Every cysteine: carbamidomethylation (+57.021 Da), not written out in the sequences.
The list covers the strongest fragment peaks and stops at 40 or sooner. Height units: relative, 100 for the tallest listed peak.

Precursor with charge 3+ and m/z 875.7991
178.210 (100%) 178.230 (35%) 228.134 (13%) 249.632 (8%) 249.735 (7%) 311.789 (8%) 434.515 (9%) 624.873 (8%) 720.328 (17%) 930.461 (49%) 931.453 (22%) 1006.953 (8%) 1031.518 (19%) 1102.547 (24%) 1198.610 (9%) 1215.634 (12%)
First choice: VQELEK(+114.04)QQVTILATPLPEESMK
Chance of being right: 90%
Alternative assignments: none close
Modified residues: a diglycine remnant of ubiquitin on K6; Molecular formula: C114H193N29O39S; Monoisotopic mass: 2624.3731 Da; Error: +0.9 ppm; Intensity explained: 41%; Cleavages seen: 6 of 21; Species: Homo sapiens; Neutral mass: 2624.375 Da; Residues the ladder does not order: V1-Q2, E3-I11, P15-L16, P17-K22
Annotated peaks:
178.210 (100%)(unassigned) 178.230 (35%)(unassigned) 228.134 (13%)(b2) 249.632 (8%)(unassigned) 249.735 (7%)(unassigned) 311.789 (8%)(unassigned) 434.515 (9%)(unassigned) 624.873 (8%)(unassigned) 720.328 (17%)(y6) 930.461 (49%)(y8) 931.453 (22%)(unassigned) 1006.953 (8%)(unassigned) 1031.518 (19%)(y9) 1102.547 (24%)(y10) 1198.610 (9%)(y11-NH3) 1215.634 (12%)(y11)

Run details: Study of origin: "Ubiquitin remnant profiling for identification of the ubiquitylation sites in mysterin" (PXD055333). The sample analysed here came from Homo sapiens. Conditions of this sample: strain: HEK293T; material: cells; genotype: mysterin RING finger and RZ finger mutant (H4014N/H4509A) overexpression; extract: K-ε-GG ubiquitin remnant peptide enrichment. The digest was prepared with trypsin. Peptides were fragmented with HCD and the spectra were recorded on Orbitrap Fusion Lumos.